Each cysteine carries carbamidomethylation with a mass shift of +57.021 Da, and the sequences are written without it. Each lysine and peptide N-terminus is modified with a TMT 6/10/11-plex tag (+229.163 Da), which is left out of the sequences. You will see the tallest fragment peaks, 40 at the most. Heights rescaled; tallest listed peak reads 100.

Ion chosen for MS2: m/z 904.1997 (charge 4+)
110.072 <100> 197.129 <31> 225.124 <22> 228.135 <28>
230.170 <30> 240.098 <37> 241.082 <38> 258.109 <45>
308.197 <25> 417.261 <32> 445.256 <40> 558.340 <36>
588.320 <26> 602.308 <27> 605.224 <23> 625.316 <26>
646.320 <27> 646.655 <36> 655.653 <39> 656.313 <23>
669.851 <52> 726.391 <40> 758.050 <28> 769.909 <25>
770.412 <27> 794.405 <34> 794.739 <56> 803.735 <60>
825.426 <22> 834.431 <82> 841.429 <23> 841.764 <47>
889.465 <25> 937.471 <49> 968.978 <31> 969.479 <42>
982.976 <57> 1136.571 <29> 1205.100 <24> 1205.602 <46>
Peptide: ESEKENYLSEHCPPLHIP(ox)GSMSEVQEL
Probability: 0.50
Alternative assignments: ESEKENYLSEHCPPLHIPGSM(ox)SEVQEL (0.20); something else (0.30)
Measured neutral mass: 3612.770 Da
Assignments (first sequence):
ion	m/z
Imm-H	110.072
VQ internal	228.135
cleaved tag	230.170
QE-H2O internal	240.098
QE internal	258.109
PPL internal	308.197
PPLH internal	445.256
PPLHI internal	558.340
b6^2	588.320
b11^3	602.308
P(ox)GSMSE internal	605.224
b12^3	655.653
b7^2	669.851
b8^2	726.391
b15^3	758.050
b9^2	769.909
b9^2+i	770.412
b16^3	803.735
b10^2	834.431
b17^3	841.429
b17^3+i	841.764
b12^2	982.976
b15^2	1136.571
b16^2	1205.100
b16^2+i	1205.602

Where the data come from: The sample was taken from Mus musculus. Sample details: strain: C57BL/6 background; material: tibialis anterior muscle; health: mixed: healthy and Duchenne muscular dystrophy models; time: 16 weeks of age; multiplexed genotypes: wild type, mdx, mdx52 (3 mice each); fraction: IEF fraction 65. Digestion enzyme: trypsin. Instrument used: Q Exactive. Fragmentation used: HCD.